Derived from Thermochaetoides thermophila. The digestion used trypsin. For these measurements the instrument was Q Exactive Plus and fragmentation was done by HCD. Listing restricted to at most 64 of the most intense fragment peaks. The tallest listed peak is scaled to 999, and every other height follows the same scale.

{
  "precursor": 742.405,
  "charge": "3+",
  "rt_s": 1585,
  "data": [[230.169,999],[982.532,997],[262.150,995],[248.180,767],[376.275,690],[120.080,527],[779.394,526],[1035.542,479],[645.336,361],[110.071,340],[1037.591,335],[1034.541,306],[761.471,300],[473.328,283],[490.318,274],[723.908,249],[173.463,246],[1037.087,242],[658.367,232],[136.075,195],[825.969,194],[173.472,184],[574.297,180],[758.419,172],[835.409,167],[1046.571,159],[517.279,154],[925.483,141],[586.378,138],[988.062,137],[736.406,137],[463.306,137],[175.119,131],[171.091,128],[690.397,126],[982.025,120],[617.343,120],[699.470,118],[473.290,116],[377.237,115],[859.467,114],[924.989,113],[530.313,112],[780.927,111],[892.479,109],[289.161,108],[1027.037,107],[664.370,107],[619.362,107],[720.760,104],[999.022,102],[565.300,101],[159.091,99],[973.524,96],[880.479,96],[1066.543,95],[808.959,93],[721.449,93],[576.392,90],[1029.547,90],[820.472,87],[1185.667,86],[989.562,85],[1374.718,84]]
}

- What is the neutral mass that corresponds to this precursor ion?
  In daltons, 2224.193, from (m/z − 1.00728) × 3.

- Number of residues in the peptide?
  It has 17 residues.

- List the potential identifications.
  [TMT6plex]-FMGVDISSIGGK[TMT6plex]PTDSR, near certain, 99%

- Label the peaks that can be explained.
  imm. F (120.080) | y1+ (175.119) | cleaved tag (230.169) | y2+ (262.150) | b1+ (377.237) | b3+ (565.300) | y11-H2O++ (658.367) | b4+ (664.370) | y12++ (723.908) | precursor-H2O+++ (736.406) | b5+ (779.394) | b12++ (825.969) | y15++ (859.467) | b6+ (892.479) | y16++ (924.989) | y16++ iso1 (925.483) | b15-H2O++ (973.524) | b15++ (982.532) | y7+ (989.562) | y8-NH3+ (1029.547) | y8+ (1046.571) | b8+ (1066.543)

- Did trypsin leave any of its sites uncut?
  No, none.

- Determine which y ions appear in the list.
  y1, y2, y7, y8, y12, y15 and y16.

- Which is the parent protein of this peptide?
  Carboxypeptidase (CTHT_0063260, G0SEC5, Chaetomium thermophilum), residues 467 to 483.

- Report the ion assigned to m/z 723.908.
  m/z 723.908 represents y12++, namely the last 12 residues (ISSIGGKPTDSR), charge 2+.